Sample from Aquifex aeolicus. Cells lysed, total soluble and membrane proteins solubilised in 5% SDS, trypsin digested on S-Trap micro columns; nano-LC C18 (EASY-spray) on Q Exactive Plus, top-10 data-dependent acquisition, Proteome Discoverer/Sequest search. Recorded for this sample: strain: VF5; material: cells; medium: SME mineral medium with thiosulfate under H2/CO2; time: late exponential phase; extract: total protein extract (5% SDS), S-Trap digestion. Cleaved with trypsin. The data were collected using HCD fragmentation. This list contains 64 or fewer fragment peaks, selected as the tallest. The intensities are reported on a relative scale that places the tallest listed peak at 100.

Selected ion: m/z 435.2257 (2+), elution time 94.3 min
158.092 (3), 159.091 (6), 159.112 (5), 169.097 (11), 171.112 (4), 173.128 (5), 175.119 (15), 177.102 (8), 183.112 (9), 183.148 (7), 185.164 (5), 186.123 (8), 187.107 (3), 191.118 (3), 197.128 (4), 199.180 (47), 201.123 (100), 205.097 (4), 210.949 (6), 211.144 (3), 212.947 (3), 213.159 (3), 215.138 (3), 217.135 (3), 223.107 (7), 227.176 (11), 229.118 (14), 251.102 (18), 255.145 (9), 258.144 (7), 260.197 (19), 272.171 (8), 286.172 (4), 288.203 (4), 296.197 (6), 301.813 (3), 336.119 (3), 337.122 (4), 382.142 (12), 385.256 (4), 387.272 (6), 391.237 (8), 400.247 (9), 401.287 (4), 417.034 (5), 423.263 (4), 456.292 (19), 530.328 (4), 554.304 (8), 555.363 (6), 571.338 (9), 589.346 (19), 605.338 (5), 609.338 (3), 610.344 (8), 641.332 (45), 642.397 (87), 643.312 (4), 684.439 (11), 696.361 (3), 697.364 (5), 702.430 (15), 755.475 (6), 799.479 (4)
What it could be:
* DLSYMLK 90%
Chemical formula: C39H64N8O12S
Calculated mass: 868.4364 Da
Intensity explained: 30%
Protein match: Cell division protein FtsA (ftsA, O66808)
Measured neutral mass: 868.437 Da
Order taken from the database: D1-L2, L6-K7
Assigned peaks:
| m/z | ion |
|---|---|
| 260.20 | y2 |
| 391.24 | y3 |
| 554.30 | y4 |
| 641.33 | y5 |
| 229.12 | b2 |
| 201.12 | a2 |
| 382.14 | SYM internal |
Likely also present: LISVALPR (2+), giving y1 175.12, b2 227.18, y2 272.17, y3 385.26, y4 456.29, y5 555.36, y6 642.40, y7 755.48